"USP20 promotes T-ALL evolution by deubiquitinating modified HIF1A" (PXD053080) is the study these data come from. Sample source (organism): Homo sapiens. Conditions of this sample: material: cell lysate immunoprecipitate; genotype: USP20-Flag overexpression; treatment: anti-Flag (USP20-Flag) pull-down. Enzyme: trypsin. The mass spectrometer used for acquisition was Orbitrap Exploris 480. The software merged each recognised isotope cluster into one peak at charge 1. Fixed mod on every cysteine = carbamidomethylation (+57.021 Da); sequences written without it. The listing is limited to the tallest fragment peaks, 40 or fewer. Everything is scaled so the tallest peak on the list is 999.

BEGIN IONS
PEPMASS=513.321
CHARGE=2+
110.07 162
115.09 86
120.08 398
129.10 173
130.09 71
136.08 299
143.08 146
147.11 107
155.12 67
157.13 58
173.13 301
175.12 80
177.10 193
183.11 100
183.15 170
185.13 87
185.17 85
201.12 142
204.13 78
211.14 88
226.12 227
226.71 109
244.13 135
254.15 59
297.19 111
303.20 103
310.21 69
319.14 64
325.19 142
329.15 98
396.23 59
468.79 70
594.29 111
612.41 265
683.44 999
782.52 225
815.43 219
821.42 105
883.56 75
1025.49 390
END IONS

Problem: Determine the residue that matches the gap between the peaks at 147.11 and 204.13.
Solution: With a residue mass of 57.02, glycine (G) matches the gap of 57.02.

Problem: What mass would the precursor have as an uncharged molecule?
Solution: From (m/z − 1.00728) × 2 we get 1024.627 Da.

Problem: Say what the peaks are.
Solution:
- 115.09: a2
- 129.10: y1-H2O
- 130.09: y1-NH3
- 143.08: b2
- 147.11: y1
- 173.13: internal TV-CO
- 183.11: internal TV-H2O
- 183.15: internal PL-CO
- 201.12: internal TV
- 204.13: y2
- 211.14: internal PL
- 226.12: b3-H2O
- 244.13: b3
- 303.20: y3
- 310.21: internal VPL
- 325.19: b4-H2O
- 396.23: b5-H2O
- 612.41: y6
- 683.44: y7
- 782.52: y8
- 883.56: y9

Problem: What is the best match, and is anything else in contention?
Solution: AATVAVPLVGK (confidence 0.99)

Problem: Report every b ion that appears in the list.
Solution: b2 and b3.

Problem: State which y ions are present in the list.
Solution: y1, y2, y3, y6, y7, y8 and y9.

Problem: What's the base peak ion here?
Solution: The ion y7 accounts for m/z 683.44: the last 7 residues (AVPLVGK), charge 1+.

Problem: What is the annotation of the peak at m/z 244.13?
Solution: m/z 244.13 is due to b3, that is, the first 3 residues (AAT), charge 1+.